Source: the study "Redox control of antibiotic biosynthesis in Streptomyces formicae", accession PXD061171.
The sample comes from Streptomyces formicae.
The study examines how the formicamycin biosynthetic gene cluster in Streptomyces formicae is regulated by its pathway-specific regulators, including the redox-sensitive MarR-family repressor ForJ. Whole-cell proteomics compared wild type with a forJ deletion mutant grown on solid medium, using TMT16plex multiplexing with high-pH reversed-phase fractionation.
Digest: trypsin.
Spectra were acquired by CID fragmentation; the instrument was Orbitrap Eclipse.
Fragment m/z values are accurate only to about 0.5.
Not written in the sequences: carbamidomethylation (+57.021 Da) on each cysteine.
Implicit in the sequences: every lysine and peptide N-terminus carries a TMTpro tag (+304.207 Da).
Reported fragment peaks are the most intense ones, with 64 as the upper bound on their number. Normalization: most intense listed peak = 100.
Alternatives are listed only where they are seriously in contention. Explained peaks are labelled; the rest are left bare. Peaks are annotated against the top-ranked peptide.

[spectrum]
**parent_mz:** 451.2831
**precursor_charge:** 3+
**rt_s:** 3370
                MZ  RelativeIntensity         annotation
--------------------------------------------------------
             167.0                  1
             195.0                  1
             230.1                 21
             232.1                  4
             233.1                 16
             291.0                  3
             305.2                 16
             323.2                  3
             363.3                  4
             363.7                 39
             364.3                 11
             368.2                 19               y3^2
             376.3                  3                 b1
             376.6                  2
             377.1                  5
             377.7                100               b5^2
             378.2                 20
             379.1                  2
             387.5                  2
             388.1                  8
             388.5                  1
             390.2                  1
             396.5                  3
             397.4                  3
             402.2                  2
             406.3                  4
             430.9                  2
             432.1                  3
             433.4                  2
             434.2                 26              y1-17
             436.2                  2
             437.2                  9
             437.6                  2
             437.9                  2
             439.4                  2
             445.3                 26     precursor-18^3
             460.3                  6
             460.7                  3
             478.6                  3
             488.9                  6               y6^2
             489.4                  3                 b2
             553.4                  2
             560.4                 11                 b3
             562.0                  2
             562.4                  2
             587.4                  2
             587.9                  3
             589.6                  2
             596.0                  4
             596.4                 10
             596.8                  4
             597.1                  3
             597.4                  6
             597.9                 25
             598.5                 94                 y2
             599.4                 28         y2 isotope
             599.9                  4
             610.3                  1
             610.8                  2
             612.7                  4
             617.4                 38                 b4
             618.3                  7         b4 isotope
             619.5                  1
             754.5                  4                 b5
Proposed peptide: ALAGHFK - high
Formula: C51[13C]14H104N12[15N]4O14
Error: +0.4 ppm
Intensity explained: 56%
Bonds covered: 5 of 6
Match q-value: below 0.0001
Protein's organism: Streptomyces formicae